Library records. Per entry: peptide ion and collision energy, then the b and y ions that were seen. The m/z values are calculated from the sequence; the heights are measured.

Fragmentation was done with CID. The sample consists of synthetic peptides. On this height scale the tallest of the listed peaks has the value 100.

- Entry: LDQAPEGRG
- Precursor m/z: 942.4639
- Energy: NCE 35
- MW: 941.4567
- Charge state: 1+
1. 289.162  5.0% y3+
2. 515.257  5.0% y5+
3. 586.294  4.0% y6+
4. 714.353  100.0% y7+
5. 867.432  4.0% b8+
//

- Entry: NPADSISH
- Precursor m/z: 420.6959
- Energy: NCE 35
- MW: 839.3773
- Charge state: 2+
1. 156.077  11.0% y1+
2. 212.103  22.0% b2+
3. 222.116  1.0% y4++
4. 243.109  18.0% y2+
5. 283.140  12.0% b3+
6. 315.148  3.0% y6++
7. 356.193  14.0% y3+
8. 363.674  100.0% y7++
9. 398.167  10.0% b4+
10. 443.225  13.0% y4+
11. 485.199  2.0% b5+
12. 558.252  44.0% y5+
13. 598.283  1.0% b6+
14. 629.289  33.0% y6+
15. 685.315  2.0% b7+
16. 726.342  2.0% y7+
//

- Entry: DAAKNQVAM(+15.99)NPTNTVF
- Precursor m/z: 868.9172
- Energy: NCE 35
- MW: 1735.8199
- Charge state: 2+
1. 366.202  1.1% y3+
2. 386.203  2.2% b4+
3. 480.245  1.1% y4+
4. 500.246  2.2% b5+
5. 628.305  11.1% b6+
6. 629.298  5.6% b12++
7. 678.346  23.3% y6+
8. 686.320  5.6% b13++
9. 727.373  52.2% b7+
10. 736.844  23.3% b14++
11. 740.367  7.8% y13++
12. 775.885  15.6% y14++
13. 786.378  100.0% b15++
14. 792.389  21.1% y7+
15. 798.410  16.7% b8+
16. 811.404  5.6% y15++
17. 939.424  7.8% y8+
18. 945.446  26.7% b9+
19. 1010.461  41.1% y9+
20. 1059.489  32.2% b10+
21. 1109.530  12.2% y10+
22. 1156.542  1.1% b11+
23. 1237.588  2.2% y11+
24. 1257.589  5.6% b12+
25. 1351.631  4.4% y12+
26. 1371.632  6.7% b13+
27. 1472.680  1.1% b14+
28. 1550.763  2.2% y14+
//

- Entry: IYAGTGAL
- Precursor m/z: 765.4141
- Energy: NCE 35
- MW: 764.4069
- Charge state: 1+
1. 361.208  8.1% y4+
2. 405.213  5.4% b4+
3. 418.230  32.4% y5+
4. 489.267  97.3% y6+
5. 506.261  21.6% b5+
6. 563.282  21.6% b6+
7. 634.320  100.0% b7+
8. 652.330  10.8% y7+
//

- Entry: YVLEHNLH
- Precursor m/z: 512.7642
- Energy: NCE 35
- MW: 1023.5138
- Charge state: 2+
1. 156.077  10.0% y1+
2. 260.635  3.0% y4++
3. 263.139  36.0% b2+
4. 269.161  3.0% y2+
5. 325.156  3.0% y5++
6. 376.223  9.0% b3+
7. 381.698  90.0% y6++
8. 383.204  10.0% y3+
9. 431.233  23.0% y7++
10. 435.229  2.0% b7++
11. 505.266  14.0% b4+
12. 520.263  20.0% y4+
13. 642.325  5.0% b5+
14. 649.305  26.0% y5+
15. 756.367  2.0% b6+
16. 762.389  100.0% y6+
17. 861.458  2.0% y7+
18. 869.452  34.0% b7+
//

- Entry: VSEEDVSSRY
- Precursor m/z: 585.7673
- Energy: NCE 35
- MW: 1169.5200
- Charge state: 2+
1. 182.081  6.0% y1+
2. 187.108  6.0% b2+
3. 316.150  3.0% b3+
4. 338.182  9.0% y2+
5. 425.214  27.0% y3+
6. 428.196  2.0% y7++
7. 445.193  20.0% b4+
8. 492.717  15.0% y8++
9. 495.230  59.0% b9++
10. 512.246  100.0% y4+
11. 536.233  7.0% y9++
12. 560.220  22.0% b5+
13. 611.315  27.0% y5+
14. 659.288  28.0% b6+
15. 726.342  35.0% y6+
16. 746.320  5.0% b7+
17. 833.352  2.0% b8+
18. 855.384  27.0% y7+
19. 984.427  28.0% y8+
20. 989.453  23.0% b9+
21. 1071.459  12.0% y9+
//

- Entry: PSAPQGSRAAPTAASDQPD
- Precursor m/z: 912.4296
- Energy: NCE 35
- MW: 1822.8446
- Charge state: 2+
1. 359.156  5.0% y3+
2. 474.183  2.0% y4+
3. 481.241  2.0% b5+
4. 561.215  3.0% y5+
5. 596.807  2.0% b13++
6. 625.294  1.0% b7+
7. 632.252  8.0% y6+
8. 672.313  4.0% y14++
9. 675.842  4.0% b15++
10. 703.289  3.0% y7+
11. 733.355  21.0% b16++
12. 781.395  6.0% b8+
13. 784.869  34.0% y16++
14. 797.384  100.0% b17++
15. 820.387  12.0% y17++
16. 845.911  11.0% b18++
17. 852.432  10.0% b9+
18. 901.390  16.0% y9+
19. 923.469  48.0% b10+
20. 972.427  5.0% y10+
21. 1020.522  2.0% b11+
22. 1043.464  1.0% y11+
23. 1121.570  6.0% b12+
24. 1192.607  14.0% b13+
25. 1199.565  2.0% y12+
26. 1263.644  20.0% b14+
27. 1286.597  1.0% y13+
28. 1343.619  3.0% y14+
29. 1350.676  5.0% b15+
30. 1465.703  24.0% b16+
31. 1568.730  3.0% y16+
32. 1593.762  10.0% b17+
//

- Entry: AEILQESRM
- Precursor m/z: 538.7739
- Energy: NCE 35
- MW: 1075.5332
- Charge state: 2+
1. 201.087  42.8% b2+
2. 306.159  12.5% y2+
3. 314.171  30.3% b3+
4. 325.650  3.6% y5++
5. 382.192  7.1% y6++
6. 393.191  37.5% y3+
7. 427.255  19.6% b4+
8. 438.734  37.5% y7++
9. 464.248  100.0% b8++
10. 503.255  35.7% y8++
11. 522.234  67.9% y4+
12. 555.314  14.3% b5+
13. 650.293  51.8% y5+
14. 684.356  12.5% b6+
15. 763.377  41.1% y6+
16. 771.388  8.9% b7+
17. 876.461  89.3% y7+
18. 927.489  32.2% b8+
//

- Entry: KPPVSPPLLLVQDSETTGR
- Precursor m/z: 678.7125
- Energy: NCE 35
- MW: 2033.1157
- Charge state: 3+
1. 226.155  2.0% b2+
2. 232.140  10.0% y2+
3. 333.188  14.0% y3+
4. 383.172  1.0% y7++
5. 422.276  3.0% b4+
6. 434.236  35.0% y4+
7. 447.202  23.0% y8++
8. 465.295  8.0% b9++
9. 496.736  13.0% y9++
10. 509.308  10.0% b5+
11. 521.837  44.0% b10++
12. 553.278  9.0% y10++
13. 563.278  23.0% y5+
14. 571.371  99.0% b11++
15. 609.820  4.0% y11++
16. 635.400  58.0% b12++
17. 650.310  42.0% y6+
18. 692.914  31.0% b13++
19. 736.430  17.0% b14++
20. 763.415  5.0% y14++
21. 765.337  82.0% y7+
22. 800.951  45.0% b15++
23. 806.931  1.0% y15++
24. 816.498  8.0% b8+
25. 851.475  16.0% b16++
26. 893.396  100.0% y8+
27. 901.999  14.0% b17++
28. 904.991  8.0% y17++
29. 929.582  20.0% b9+
30. 930.509  18.0% b18++
31. 953.518  5.0% y18++
32. 992.464  25.0% y9+
33. 1042.666  32.0% b10+
34. 1105.548  6.0% y10+
35. 1141.734  25.0% b11+
//

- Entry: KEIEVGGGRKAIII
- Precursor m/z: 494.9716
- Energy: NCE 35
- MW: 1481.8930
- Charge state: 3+
1. 245.186  7.0% y2+
2. 250.639  1.0% b4++
3. 258.145  2.0% b2+
4. 328.684  2.0% b6++
5. 358.270  2.0% y3+
6. 371.229  4.0% b3+
7. 414.277  5.0% y8++
8. 429.307  19.0% y4+
9. 442.787  13.0% y9++
10. 463.756  4.0% b9++
11. 500.271  2.0% b4+
12. 527.804  2.0% b10++
13. 556.843  12.0% y11++
14. 557.402  7.0% y5+
15. 563.322  4.0% b11++
16. 599.340  3.0% b5+
17. 613.385  68.0% y12++
18. 619.864  40.0% b12++
19. 656.361  2.0% b6+
20. 676.406  60.0% b13++
21. 677.906  100.0% y13++
22. 713.503  2.0% y6+
23. 884.568  3.0% y9+
//